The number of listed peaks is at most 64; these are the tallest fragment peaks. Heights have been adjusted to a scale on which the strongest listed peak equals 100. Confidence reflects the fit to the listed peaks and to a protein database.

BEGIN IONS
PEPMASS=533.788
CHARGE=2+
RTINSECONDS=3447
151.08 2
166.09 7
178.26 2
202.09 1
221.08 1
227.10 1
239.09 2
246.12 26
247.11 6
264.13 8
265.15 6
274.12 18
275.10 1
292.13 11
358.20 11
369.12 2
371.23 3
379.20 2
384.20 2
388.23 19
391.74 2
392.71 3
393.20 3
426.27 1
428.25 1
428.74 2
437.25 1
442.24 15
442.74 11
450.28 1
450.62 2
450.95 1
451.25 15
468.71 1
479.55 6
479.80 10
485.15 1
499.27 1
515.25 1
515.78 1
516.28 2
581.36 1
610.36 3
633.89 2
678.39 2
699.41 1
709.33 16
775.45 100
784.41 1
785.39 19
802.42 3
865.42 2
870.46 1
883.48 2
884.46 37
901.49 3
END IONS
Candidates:
* QYPGRSLVF: 99%
Mods: none
Chemical formula: C50H75N13O13
Calculated monoisotopic mass: 1065.5607 Da
Bond coverage: 4 of 8
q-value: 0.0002
Taxon: Homo sapiens
Fragment matches:
166.09: y1+
265.15: y2+
678.39: y6+
775.45: y7+
388.23: y7++
292.13: b2+
802.42: b7+
901.49: b8+
451.25: b8++
274.12: b2-H2O+
275.10: b2-NH3+
784.41: b7-H2O+
785.39: b7-NH3+
392.71: b7-H2O++
393.20: b7-NH3++
883.48: b8-H2O+
884.46: b8-NH3+
442.24: b8-H2O++
442.74: b8-NH3++
264.13: a2+
610.36: int(PGRSLV)

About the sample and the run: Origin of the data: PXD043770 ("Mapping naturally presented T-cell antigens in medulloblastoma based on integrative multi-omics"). Taxon: Homo sapiens. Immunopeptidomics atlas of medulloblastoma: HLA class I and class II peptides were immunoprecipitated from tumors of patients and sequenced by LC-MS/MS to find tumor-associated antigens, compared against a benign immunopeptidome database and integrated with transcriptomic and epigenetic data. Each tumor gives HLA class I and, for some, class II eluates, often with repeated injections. Sample details: material: brain tumor tissue; clinical group: medulloblastoma; extract: HLA class I immunoprecipitation (W6/32). Keep in mind that nobody digested this sample with a protease before measuring it. Which instrument and fragmentation? Orbitrap Fusion Lumos and CID.